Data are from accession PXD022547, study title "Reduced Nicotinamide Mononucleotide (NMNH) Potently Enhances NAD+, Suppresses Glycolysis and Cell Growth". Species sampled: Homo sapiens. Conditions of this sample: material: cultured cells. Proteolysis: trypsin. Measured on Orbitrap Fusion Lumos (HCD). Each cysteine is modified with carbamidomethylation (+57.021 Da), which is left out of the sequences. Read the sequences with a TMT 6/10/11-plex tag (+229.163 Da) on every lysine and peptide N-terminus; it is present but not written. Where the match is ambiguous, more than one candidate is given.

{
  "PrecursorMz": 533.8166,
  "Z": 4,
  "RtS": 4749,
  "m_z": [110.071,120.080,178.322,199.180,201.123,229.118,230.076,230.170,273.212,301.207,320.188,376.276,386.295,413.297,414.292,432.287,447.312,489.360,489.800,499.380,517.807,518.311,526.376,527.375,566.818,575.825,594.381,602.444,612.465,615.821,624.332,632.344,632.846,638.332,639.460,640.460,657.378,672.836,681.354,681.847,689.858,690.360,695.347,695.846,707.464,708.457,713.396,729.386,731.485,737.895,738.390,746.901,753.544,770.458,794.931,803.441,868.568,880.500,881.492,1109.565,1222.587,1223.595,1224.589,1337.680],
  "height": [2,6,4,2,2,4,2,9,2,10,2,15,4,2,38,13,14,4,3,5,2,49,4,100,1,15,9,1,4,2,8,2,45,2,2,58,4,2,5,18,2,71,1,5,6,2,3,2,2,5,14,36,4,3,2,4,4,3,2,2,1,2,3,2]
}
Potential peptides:
  AILILDNDGDRLFAK: secure, 99%
Modifications: only the fixed ones; Elemental formula: C91[13C]8H164N22[15N]2O27; Theoretical neutral mass: 2131.2407 Da; Share of listed intensity explained: 89%; Bonds covered: 14 of 14; Protein: Coatomer subunit zeta-1 (COPZ1, P61923); Organism: Homo sapiens
Ion assignments:
  376.276 y_1
  447.312 y_2
  594.381 y_3
  707.464 y_4
  432.287 y_5++
  489.800 y_6++
  518.311 y_7++
  575.825 y_8++
  632.846 y_9++
  690.360 y_10++
  746.901 y_11++
  803.441 y_12++
  301.207 b_1
  414.292 b_2
  527.375 b_3
  640.460 b_4
  753.544 b_5
  868.568 b_6
  713.396 b_11++
  566.818 y_8-H2O++
  624.332 y_9-NH3++
  681.354 y_10-H2O++
  681.847 y_10-NH3++
  737.895 y_11-H2O++
  738.390 y_11-NH3++
  794.931 y_12-NH3++
  273.212 a_1
  386.295 a_2
  499.380 a_3
  612.465 a_4
  201.123 internal LD-CO
  229.118 internal LD
  230.076 internal DN
  120.080 immonium F
  230.170 cleaved tag